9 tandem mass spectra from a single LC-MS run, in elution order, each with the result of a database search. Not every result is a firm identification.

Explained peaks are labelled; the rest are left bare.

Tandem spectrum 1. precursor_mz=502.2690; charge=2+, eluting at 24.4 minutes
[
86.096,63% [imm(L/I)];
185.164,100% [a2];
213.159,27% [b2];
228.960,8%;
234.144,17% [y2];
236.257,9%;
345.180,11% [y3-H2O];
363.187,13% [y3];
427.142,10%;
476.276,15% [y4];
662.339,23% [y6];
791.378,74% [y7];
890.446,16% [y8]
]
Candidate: LVEADIESK
Posterior probability: 99%

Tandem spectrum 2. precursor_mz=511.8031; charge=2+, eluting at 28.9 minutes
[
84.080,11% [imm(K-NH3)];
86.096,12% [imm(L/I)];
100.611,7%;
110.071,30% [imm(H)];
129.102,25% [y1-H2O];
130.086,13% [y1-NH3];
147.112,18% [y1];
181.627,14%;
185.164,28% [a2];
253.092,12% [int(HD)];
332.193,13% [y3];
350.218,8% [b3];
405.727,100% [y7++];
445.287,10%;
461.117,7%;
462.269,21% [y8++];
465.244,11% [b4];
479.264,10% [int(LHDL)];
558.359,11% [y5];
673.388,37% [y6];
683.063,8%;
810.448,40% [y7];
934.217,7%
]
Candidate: VLHDLLGQK
Posterior probability: 99%

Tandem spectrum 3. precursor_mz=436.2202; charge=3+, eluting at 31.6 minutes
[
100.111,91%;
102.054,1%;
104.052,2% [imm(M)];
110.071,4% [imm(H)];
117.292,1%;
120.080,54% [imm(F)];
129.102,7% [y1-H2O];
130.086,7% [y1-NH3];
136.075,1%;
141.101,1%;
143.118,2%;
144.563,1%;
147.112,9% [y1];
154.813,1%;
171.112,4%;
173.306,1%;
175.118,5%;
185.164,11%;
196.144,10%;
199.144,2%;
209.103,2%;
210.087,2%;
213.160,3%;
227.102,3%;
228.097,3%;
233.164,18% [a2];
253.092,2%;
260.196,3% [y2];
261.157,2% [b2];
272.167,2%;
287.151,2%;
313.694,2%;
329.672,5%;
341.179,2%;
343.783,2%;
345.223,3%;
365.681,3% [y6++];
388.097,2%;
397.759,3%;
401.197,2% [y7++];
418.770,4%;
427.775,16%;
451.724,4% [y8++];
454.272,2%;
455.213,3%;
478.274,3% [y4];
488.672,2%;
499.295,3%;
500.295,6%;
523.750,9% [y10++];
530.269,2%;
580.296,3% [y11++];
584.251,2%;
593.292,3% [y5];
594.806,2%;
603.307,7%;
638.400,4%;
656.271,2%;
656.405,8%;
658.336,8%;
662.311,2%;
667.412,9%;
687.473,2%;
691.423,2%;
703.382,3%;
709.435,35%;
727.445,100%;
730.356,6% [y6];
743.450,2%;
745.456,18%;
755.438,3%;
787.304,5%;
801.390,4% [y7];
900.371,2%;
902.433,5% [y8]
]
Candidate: FLGSTAHDSMLK
Posterior probability: 99%

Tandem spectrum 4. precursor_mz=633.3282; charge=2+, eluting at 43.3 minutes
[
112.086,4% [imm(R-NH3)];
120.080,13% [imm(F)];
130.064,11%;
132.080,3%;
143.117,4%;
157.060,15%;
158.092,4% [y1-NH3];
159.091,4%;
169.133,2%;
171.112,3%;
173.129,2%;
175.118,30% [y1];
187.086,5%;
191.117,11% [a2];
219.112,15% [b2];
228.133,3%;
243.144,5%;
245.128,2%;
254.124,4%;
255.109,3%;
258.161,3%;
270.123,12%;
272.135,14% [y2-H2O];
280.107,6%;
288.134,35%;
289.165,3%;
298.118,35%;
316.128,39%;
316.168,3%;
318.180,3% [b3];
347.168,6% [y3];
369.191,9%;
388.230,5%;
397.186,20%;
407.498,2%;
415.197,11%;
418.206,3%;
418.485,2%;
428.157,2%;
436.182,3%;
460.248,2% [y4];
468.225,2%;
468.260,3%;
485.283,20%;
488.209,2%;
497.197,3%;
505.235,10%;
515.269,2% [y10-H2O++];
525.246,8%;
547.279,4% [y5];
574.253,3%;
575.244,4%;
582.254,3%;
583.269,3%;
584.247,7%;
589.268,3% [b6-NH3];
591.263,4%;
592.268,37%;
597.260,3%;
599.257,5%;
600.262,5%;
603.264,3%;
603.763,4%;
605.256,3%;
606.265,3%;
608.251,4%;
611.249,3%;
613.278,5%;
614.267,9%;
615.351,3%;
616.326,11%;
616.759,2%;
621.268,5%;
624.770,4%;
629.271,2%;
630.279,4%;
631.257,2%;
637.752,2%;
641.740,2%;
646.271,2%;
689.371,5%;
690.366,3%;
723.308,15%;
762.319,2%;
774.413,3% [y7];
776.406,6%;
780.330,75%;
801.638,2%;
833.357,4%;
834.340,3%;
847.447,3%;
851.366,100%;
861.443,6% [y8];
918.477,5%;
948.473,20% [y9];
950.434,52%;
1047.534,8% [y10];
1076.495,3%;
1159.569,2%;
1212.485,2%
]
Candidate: AFVSSNLSLGDR
Posterior probability: 99%

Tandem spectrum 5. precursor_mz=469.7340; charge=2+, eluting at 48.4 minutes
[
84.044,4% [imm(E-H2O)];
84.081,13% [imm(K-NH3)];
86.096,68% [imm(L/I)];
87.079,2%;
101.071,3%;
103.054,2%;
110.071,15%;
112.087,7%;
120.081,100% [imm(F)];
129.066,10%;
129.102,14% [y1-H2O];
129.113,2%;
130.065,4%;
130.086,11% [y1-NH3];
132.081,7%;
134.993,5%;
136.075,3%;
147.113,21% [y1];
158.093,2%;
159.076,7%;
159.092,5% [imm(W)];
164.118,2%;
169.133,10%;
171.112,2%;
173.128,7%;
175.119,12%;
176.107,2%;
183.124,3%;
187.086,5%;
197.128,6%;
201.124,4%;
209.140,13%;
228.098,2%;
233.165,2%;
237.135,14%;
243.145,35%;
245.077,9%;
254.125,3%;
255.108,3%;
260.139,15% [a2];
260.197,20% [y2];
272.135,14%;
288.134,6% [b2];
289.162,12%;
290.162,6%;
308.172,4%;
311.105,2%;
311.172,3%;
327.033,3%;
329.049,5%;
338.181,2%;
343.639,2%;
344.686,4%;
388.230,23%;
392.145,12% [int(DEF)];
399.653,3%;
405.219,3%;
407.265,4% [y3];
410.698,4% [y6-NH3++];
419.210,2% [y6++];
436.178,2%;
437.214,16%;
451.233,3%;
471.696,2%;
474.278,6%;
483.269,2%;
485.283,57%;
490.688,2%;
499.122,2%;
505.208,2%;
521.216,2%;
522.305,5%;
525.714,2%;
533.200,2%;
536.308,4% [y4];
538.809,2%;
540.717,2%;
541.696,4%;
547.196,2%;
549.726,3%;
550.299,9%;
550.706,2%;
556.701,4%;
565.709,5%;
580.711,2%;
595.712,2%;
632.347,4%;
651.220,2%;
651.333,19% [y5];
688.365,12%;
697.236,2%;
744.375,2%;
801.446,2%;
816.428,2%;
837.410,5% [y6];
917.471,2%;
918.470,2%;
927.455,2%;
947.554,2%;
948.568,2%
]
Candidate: TWDEFIK
Posterior probability: 99%

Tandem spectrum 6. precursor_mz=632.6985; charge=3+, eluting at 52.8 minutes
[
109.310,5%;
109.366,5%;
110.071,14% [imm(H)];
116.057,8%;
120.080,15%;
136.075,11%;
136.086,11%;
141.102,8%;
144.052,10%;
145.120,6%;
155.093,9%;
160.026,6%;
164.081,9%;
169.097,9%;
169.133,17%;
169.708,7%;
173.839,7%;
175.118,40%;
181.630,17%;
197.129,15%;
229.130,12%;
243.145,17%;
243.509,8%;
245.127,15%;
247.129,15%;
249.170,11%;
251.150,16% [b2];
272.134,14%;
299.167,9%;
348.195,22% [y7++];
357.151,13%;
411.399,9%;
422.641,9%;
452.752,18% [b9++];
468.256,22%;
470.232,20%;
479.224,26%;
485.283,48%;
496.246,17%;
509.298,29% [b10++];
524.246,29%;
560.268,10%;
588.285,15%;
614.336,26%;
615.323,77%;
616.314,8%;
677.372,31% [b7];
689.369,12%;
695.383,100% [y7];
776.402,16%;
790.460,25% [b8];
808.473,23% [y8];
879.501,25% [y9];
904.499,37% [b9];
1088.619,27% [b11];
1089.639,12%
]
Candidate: LHLAGQGINLALPTGVGHK
Posterior probability: 90%

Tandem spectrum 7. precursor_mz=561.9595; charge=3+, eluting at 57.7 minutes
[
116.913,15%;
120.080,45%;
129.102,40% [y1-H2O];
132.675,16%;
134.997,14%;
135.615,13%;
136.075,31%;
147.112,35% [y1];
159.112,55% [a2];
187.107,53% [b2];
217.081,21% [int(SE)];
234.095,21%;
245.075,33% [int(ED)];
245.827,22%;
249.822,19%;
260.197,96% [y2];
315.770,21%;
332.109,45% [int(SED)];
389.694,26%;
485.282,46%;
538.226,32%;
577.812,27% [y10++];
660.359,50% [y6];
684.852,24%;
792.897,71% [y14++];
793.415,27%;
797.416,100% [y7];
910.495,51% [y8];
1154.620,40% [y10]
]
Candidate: VSEDVMLLHGDLDLK
Posterior probability: 99%

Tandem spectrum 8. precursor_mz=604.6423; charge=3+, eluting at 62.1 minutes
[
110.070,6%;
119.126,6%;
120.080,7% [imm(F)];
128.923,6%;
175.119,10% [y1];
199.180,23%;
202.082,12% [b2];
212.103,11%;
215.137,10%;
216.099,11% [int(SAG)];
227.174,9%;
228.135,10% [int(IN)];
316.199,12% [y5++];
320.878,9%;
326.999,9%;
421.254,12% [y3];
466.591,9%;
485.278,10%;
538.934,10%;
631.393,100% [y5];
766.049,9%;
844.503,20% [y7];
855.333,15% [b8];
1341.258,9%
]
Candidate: SNYM[Oxidation]SAGQINVPIVFR
Posterior probability: 90%

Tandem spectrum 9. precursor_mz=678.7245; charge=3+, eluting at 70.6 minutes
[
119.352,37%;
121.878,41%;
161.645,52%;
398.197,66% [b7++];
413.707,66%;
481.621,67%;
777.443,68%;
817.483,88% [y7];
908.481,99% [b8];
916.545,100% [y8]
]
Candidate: KLATEHDIPIVSLTDLIR
Posterior probability: 60%

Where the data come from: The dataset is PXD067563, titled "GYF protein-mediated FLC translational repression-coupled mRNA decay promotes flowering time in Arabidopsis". Species: Arabidopsis thaliana. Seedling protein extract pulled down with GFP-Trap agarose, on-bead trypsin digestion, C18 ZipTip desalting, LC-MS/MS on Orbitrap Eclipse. Experimental condition: material: seedlings; time: 1 week old; genotype: wild type; treatment: GFP-Trap pull-down; extract: GFP-Trap immunoprecipitate, on-bead digest. Peptides were generated by digestion with trypsin. For these measurements the instrument was Orbitrap Eclipse and fragmentation was done by HCD.